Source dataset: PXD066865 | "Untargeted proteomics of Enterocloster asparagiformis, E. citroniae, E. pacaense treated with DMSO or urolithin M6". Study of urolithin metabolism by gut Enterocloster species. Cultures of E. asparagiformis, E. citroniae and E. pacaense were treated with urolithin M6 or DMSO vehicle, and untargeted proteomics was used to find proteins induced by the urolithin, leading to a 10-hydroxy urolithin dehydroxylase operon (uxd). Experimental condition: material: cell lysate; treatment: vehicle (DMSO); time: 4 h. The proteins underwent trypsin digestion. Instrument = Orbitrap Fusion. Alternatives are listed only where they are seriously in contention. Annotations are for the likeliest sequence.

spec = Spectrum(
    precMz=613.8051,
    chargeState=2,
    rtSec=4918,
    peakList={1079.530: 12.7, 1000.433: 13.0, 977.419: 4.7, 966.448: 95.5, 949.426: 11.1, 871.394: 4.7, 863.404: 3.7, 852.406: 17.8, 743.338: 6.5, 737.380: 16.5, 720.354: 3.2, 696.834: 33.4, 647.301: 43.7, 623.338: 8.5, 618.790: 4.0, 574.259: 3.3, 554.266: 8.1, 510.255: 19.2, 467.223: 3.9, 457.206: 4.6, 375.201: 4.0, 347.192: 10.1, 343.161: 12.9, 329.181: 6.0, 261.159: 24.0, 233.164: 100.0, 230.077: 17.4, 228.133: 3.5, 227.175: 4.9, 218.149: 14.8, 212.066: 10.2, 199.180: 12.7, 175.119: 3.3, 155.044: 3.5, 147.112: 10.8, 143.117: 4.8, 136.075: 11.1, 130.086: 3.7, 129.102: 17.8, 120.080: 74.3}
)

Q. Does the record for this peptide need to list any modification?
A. No modification to report.

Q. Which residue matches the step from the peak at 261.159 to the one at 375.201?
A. Gap 114.042: asparagine (N), residue mass 114.043.

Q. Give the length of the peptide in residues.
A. Its length is 10 residues.

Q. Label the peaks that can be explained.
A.
| m/z | ion |
|---|---|
| 120.080 | Imm-F |
| 129.102 | y1-H2O |
| 130.086 | y1-NH3 |
| 136.075 | Imm-Y |
| 147.112 | y1 |
| 218.149 | y2 |
| 228.133 | internal LN |
| 230.077 | internal ND |
| 233.164 | a2 |
| 261.159 | b2 |
| 329.181 | y3-H2O |
| 343.161 | internal LND |
| 347.192 | y3 |
| 375.201 | b3 |
| 457.206 | internal LNDN |
| 510.255 | y4 |
| 623.338 | y5 |
| 720.354 | y6-NH3 |
| 737.380 | y6 |
| 852.406 | y7 |
| 949.426 | y8-NH3 |
| 966.448 | y8 |
| 1079.530 | y9 |

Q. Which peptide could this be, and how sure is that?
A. FLNDNLYEAK, 99%

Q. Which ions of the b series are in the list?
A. b2 and b3.